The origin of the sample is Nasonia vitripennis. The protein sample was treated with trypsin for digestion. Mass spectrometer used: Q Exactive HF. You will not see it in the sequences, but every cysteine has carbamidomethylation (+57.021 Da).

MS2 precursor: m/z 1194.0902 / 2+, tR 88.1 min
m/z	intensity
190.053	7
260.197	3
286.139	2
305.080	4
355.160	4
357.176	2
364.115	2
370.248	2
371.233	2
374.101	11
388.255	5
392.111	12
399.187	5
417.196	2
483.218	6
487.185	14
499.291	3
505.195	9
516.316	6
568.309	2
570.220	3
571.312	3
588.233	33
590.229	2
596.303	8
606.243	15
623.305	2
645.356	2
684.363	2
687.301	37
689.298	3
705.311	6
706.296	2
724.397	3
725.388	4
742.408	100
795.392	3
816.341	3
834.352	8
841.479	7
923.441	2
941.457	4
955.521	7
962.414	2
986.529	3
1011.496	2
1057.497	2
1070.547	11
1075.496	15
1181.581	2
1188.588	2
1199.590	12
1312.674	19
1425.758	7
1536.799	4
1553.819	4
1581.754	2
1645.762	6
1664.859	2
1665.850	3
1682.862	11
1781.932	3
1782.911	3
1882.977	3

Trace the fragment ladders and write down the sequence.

The 2+ precursor ion, m/z 1194.0902, has neutral mass 2386.166 Da.

Stepping through the y ions from the C-terminus, beginning from water plus a proton (19.018):
y2 260.197: +241.179 = maybe K + L/I; order not shown
y3 388.255: +128.058 = Q
y4 516.316: +128.061 = Q
y5 645.356: +129.040 = E
y6 742.408: +97.052 = P
y7 841.479: +99.071 = V
y8 955.521: +114.042 = N
y9 1070.547: +115.026 = D
y10 1199.590: +129.043 = E
y11 1312.674: +113.084 = L/I
y12 1425.758: +113.084 = L/I
y13 1553.819: +128.061 = Q
y14 1682.862: +129.043 = E
y15 1781.932: +99.070 = V
y16 1882.977: +101.045 = T
Final y -> MH+: 504.20 = a gap, not read here

Here is the b series, read from the N-terminus and starting from a proton (1.007):
b1 190.053: +189.046 = M(+15.99) with the terminal +42.01
b2 305.080: +115.027 = D
b3 392.111: +87.031 = S
b4 505.195: +113.084 = L/I
b5 606.243: +101.048 = T
b6 705.311: +99.068 = V
b7 834.352: +129.041 = E
b8 962.414: +128.062 = Q
b9 1075.496: +113.082 = L/I
b10 1188.588: +113.092 = L/I
b? 1645.762: +457.174 = a gap, not read here

Partial sequence: [+42.0106]-M[+15.9949]DSLTVEQLLEDNVPEQQ<gap 241.179>. L = Leu or Ile.

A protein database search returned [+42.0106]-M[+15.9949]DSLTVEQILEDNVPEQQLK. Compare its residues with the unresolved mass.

The gap of 241.179 is LK, calculated 241.179.
Whole peptide: calculated 2386.157 Da, measured 2386.166.

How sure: 99%
Identified fragments: 742.408 [y6] | 687.301 [b6-H2O] | 588.233 [b5-H2O] | 1312.674 [y11] | 1075.496 [b9] | 606.243 [b5] | 487.185 [b4-H2O] | 1199.590 [y10] | 392.111 [b3] | 374.101 [b3-H2O] | 1070.547 [y9] | 1682.862 [y14] | 505.195 [b4] | 834.352 [b7] | 596.303 [internal PEQQL] | 190.053 [b1] | 955.521 [y8] | 841.479 [y7] | 1425.758 [y12] | 705.311 [b6] | 483.218 [internal PEQQ] | 516.316 [y4] | 1645.762 [b14] | 388.255 [y3] | 305.080 [b2] | 1553.819 [y13] | 725.388 [y6-NH3] | 1536.799 [y13-NH3] | 355.160 [internal PEQ] | 1882.977 [y16] | 1781.932 [y15] | 499.291 [y4-NH3] | 1665.850 [y14-H2O isotope] | 260.197 [y2] | 724.397 [y6-H2O] | 816.341 [b7-H2O] | 1664.859 [y14-H2O] | 370.248 [y3-H2O] | 1011.496 [b9-CH4SO] | 1581.754 [b14-CH4SO] | 357.176 [internal VEQ] | 1188.588 [b10] | 962.414 [b8] | 645.356 [y5] | 1057.497 [b9-H2O] | 364.115 [a3] | 1181.581 [y10-H2O] | 417.196 [internal DSLT]